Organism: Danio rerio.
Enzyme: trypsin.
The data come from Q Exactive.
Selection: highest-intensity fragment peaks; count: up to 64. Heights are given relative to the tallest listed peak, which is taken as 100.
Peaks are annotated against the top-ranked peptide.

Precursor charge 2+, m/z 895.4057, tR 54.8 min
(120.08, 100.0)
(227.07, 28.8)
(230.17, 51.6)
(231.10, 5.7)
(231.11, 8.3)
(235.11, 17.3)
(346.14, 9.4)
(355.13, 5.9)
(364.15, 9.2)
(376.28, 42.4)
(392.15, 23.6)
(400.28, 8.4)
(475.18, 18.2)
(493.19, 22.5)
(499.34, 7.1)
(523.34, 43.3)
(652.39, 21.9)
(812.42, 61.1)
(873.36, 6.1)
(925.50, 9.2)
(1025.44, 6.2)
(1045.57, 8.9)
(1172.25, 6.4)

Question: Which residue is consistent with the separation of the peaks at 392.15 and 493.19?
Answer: They sit 101.04 apart, and that matches threonine (T) (residue mass 101.05).

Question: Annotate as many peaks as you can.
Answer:
y1+ 376.28
y2+ 523.34
y3+ 652.39
y4+ 812.42
y5+ 925.50
b3+ 392.15
b4+ 493.19
b2-H2O+ 227.07
b4-H2O+ 475.18
a3+ 364.15
int. TE 231.10
imm. F 120.08
tag ion 230.17

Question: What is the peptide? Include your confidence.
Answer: (+42.01)-SDFTEDQIC(+57.02)EFK(+229.16) - high